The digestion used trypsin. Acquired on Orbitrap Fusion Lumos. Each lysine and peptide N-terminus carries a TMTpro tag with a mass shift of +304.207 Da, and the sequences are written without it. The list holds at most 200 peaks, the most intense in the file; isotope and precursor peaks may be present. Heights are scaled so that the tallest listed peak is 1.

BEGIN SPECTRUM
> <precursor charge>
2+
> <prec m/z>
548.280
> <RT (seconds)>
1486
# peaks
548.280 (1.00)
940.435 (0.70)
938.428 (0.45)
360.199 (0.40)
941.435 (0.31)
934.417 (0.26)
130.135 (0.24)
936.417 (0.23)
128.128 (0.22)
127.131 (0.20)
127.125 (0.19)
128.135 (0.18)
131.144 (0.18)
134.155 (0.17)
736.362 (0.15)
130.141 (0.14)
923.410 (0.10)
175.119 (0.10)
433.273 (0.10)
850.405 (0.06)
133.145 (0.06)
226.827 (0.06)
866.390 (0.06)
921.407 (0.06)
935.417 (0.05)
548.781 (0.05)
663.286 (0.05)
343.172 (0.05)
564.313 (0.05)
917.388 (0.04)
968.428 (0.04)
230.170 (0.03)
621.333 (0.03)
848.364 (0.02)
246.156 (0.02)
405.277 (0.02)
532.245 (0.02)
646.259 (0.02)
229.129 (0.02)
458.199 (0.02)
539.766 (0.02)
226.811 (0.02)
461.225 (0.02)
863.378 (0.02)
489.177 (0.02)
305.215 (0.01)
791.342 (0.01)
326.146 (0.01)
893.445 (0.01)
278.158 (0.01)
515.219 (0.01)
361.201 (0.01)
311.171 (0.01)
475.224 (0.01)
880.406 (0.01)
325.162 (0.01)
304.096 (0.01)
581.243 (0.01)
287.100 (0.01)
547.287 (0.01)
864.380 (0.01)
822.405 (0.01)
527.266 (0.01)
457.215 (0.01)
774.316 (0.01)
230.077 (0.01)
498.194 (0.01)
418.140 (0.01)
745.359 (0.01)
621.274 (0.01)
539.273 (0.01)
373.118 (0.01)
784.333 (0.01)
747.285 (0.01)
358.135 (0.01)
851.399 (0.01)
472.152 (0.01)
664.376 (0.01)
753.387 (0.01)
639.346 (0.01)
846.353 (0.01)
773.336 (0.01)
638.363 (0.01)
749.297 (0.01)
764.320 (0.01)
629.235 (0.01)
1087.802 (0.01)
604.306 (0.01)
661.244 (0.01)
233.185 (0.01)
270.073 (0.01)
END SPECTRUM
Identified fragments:
127.125	tag reporter
127.131	tag reporter
128.128	tag reporter
128.135	tag reporter
130.135	tag reporter
130.141	tag reporter
131.144	tag reporter
133.145	tag reporter
134.155	tag reporter
175.119	y1
229.129	y2-NH3
246.156	y2
287.100	int GDN
304.096	int MGD
305.215	whole tag
343.172	y3-NH3
358.135	int GDNA
360.199	y3
361.201	y3 M+1
405.277	a1
418.140	int MGDN
433.273	b1
457.215	y4-H2O
458.199	y4-NH3
475.224	y4
515.219	y5-NH3
532.245	y5
539.273	p-H2O²⁺
539.766	p-NH3²⁺
548.280	p²⁺
548.781	p²⁺ M+1
564.313	b2
604.306	b3-NH3
621.333	b3
646.259	y6-NH3
663.286	y6
736.362	b4
822.405	a5
850.405	b5
Proposed sequence: QMGDNAR, confident
Theoretical neutral mass: 1094.5463 Da | Intensity explained: 58% | Bonds covered: 6 of 6 | Observed mass: 1094.545 Da | Order taken from the database: none